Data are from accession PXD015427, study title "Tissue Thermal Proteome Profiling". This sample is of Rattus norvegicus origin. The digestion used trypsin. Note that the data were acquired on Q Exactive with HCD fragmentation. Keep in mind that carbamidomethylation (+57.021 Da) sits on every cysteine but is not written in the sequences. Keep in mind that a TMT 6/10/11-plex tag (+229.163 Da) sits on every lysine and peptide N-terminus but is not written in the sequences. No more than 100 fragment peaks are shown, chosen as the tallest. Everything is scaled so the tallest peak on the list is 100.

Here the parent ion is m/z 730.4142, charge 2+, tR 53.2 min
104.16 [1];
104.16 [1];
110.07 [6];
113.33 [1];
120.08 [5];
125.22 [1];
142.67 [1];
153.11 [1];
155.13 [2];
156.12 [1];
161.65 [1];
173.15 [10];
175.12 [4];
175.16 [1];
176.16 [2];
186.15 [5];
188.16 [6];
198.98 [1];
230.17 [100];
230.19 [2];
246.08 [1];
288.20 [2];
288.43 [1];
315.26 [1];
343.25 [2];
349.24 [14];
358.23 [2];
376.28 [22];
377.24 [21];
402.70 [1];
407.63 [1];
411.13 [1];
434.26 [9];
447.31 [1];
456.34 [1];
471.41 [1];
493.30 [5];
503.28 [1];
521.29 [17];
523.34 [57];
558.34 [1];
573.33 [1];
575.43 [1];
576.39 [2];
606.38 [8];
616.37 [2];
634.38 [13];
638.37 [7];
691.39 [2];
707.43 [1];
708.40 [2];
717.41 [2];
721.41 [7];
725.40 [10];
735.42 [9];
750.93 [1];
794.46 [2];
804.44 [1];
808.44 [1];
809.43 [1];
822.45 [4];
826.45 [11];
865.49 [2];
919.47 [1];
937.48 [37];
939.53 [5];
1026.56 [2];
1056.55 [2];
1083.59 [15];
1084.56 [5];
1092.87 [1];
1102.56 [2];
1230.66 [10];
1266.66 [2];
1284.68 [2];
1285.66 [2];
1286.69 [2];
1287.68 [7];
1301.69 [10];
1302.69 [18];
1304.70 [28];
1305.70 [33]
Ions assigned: imm F at 120.08 | intact tag at 230.17 | a1 at 349.24 | y1 at 376.28 | b1 at 377.24 | b2 at 434.26 | a3 at 493.30 | b3-H2O at 503.28 | b3 at 521.29 | y2 at 523.34 | a4 at 606.38 | b4-H2O at 616.37 | b4 at 634.38 | y3 at 638.37 | a5 at 707.43 | b5-H2O at 717.41 | precursor-H2O++ at 721.41 | y4 at 725.40 | b5 at 735.42 | a6 at 794.46 | b6-H2O at 804.44 | y5-H2O at 808.44 | b6 at 822.45 | y5 at 826.45 | b7-H2O at 919.47 | b7 at 937.48 | y6 at 939.53 | y7 at 1026.56 | a8 at 1056.55 | y8 at 1083.59 | b8 at 1084.56
Putative IDs:
1) FGSLTSN(deam)FK [99%]
Formula: C62[13C]8H108N12[15N]2O19
Calculated mass: 1458.8124 Da
Mass error: +1.0 ppm
Matched intensity: 67%
Bonds covered: 8 of 8
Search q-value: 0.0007
Observed mass: 1458.814 Da
Order taken from the database: none